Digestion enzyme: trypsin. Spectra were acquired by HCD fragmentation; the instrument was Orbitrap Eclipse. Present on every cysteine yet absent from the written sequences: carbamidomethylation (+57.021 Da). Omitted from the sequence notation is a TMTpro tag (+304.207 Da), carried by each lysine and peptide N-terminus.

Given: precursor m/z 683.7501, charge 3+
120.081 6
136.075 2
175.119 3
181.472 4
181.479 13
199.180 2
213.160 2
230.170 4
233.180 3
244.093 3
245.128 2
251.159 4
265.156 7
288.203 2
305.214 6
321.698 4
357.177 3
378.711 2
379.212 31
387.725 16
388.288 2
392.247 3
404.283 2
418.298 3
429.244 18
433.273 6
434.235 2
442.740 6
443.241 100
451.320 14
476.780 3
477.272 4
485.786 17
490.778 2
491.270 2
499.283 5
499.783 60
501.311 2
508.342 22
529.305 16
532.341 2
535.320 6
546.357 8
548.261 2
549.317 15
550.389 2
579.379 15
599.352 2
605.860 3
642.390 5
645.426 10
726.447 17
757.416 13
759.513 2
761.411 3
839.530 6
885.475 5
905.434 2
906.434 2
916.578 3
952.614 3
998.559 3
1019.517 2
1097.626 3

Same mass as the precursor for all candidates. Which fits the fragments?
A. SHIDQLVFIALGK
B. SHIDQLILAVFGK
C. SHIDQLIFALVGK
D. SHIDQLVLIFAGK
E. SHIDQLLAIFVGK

D, i.e. SHIDQLVLIFAGK. Number of matched b and y ions: 16 for A, 13 for B, 13 for C, 20 for D and 13 for E.

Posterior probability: 0.99
Peak identities:
immonium F	120.081
int(LV)	213.160
int(DQ)	244.093
b2++	265.156
tag ion	305.214
b3++	321.698
int(IDQ)	357.177
b4++	379.212
b1	392.247
b5-H2O++	434.235
b5++	443.241
y1	451.320
b6-H2O++	490.778
b6-NH3++	491.270
b6++	499.783
a2	501.311
y2	508.342
b2	529.305
b7++	549.317
y3	579.379
b8++	605.860
b3	642.390
y4	726.447
b4	757.416
y5	839.530
b5	885.475
y6	952.614
b6	998.559
b7	1097.626